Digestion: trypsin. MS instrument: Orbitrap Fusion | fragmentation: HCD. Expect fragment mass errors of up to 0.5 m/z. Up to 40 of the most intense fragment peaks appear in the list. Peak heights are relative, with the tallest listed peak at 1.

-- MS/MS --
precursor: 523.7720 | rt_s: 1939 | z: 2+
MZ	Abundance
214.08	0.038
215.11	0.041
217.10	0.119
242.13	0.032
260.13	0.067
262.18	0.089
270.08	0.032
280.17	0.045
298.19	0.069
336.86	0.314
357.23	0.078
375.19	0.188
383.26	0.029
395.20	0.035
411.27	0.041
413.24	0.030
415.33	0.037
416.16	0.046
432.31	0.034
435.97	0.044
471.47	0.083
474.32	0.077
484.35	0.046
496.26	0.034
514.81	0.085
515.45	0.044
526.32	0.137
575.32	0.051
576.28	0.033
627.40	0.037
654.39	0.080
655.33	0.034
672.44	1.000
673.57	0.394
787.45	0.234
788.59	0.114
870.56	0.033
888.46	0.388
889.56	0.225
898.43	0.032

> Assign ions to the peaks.
y2 +DK at 262.18; y4 +VL at 474.32; y5 +T at 575.32; y6 +P at 672.44; y6++ at 336.86; y7 +D at 787.45; y8 +T at 888.46; b3 +SAT at 260.13; y8-H2O at 870.56; y9-H2O++ at 471.47; b3-H2O at 242.13; b4 or y3 at 375.19; b7-H2O or y6-H2O at 654.39; parent-H2O++ at 514.81; y6 isotope at 673.57; y7 isotope at 788.59; y8 isotope at 889.56

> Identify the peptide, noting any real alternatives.
1. SATDPTVLDK: 99%

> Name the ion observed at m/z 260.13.
The peak at m/z 260.13 comes from b3, that is, the first 3 residues (SAT), charge 1+.

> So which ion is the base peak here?
m/z 672.44 represents y6, namely the last 6 residues (PTVLDK), charge 1+.